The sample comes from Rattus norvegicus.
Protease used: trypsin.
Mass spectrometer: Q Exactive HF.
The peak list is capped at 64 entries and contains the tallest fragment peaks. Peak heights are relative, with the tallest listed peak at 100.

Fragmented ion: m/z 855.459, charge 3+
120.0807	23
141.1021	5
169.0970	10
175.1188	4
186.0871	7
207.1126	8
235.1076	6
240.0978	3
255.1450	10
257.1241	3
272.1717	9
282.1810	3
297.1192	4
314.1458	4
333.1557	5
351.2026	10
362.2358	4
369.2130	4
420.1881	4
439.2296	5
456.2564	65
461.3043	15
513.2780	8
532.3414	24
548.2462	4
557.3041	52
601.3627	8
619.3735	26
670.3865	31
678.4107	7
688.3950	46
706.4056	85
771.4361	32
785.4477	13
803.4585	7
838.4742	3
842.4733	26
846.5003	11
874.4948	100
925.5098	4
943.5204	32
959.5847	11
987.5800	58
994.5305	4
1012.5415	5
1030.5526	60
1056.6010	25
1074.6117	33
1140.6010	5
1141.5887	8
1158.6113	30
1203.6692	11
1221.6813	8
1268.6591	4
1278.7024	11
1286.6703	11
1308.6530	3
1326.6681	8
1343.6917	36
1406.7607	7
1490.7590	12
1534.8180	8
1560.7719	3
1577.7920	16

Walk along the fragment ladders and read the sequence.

The neutral mass is 2563.355 Da for the 3+ precursor at m/z 855.459.

y ladder (C-terminus first), start = water + proton (19.018):
y1 175.1188: +156.1010 = R
y2 272.1717: +97.0529 = P
y4 456.2564: +184.0847 = a gap consistent with P + S
y5 557.3041: +101.0477 = T
y6 670.3865: +113.0824 = L/I
y7 771.4361: +101.0496 = T
y8 842.4733: +71.0372 = A
y9 943.5204: +101.0471 = T
y10 1030.5526: +87.0322 = S
y11 1158.6113: +128.0587 = Q
y12 1286.6703: +128.0590 = Q
y13 1343.6917: +57.0214 = G
y14 1490.7590: +147.0673 = F
y15 1577.7920: +87.0330 = S
Whole peptide (MH+) minus the last y ion: 986.57 = residues left unassigned

From the N-terminus, the b series, with one proton (1.007) as its origin:
b1 362.2358: +361.2285 = G with the terminal +304.21
b2 461.3043: +99.0685 = V
b3 532.3414: +71.0371 = A
b4 619.3735: +87.0321 = S
b5 706.4056: +87.0321 = S
b6 803.4585: +97.0529 = P
b7 874.4948: +71.0363 = A
b8 987.5800: +113.0852 = L/I
b9 1074.6117: +87.0317 = S
b10 1221.6813: +147.0696 = F
b11 1278.7024: +57.0211 = G
b12 1406.7607: +128.0583 = Q
b13 1534.8180: +128.0573 = Q

The steps fix [TMTpro]-GVASSPALSFGQQSTATLT[184.0847 Da]PR, where a mass stands for residues that they leave open. L is written for L/I.

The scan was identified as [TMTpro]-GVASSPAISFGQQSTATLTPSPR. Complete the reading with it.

184.0847 = PS (calculated 184.085)
Whole peptide: calculated 2563.357 Da, measured 2563.355.

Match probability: 0.99
Annotation:
874.4948: b7+
706.4056: b5+
456.2564: y4+
1030.5526: y10+
987.5800: b8+
557.3041: y5+
688.3950: b5-H2O+
1343.6917: y13+
1074.6117: b9+
771.4361: y7+
943.5204: y9+
670.3865: y6+
1158.6113: y11+
842.4733: y8+
619.3735: b4+
1056.6010: b9-H2O+
532.3414: b3+
120.0807: imm(F)
1577.7920: y15+
461.3043: b2+
785.4477: b6-H2O+
1490.7590: y14+
1278.7024: b11+
1203.6692: b10-H2O+
1286.6703: y12+
959.5847: a8+
846.5003: a7+
169.0970: int. PA
255.1450: y2-NH3+
272.1717: y2+
1221.6813: b10+
207.1126: int. SF-CO
1326.6681: y13-NH3+
601.3627: b4-H2O+
1141.5887: y11-NH3+
1534.8180: b13+
1406.7607: b12+
803.4585: b6+
678.4107: a5+
186.0871: int. GQ
235.1076: int. SF
1012.5415: y10-H2O+
439.2296: y4-NH3+
1140.6010: y11-H2O+
333.1557: int. FGQ
141.1021: int. PA-CO
420.1881: int. SFGQ
362.2358: b1+
1268.6591: y12-H2O+
314.1458: int. GQQ
369.2130: int. SPAI
925.5098: y9-H2O+
175.1188: y1+
1560.7719: y15-NH3+
257.1241: int. QQ
282.1810: int. PAI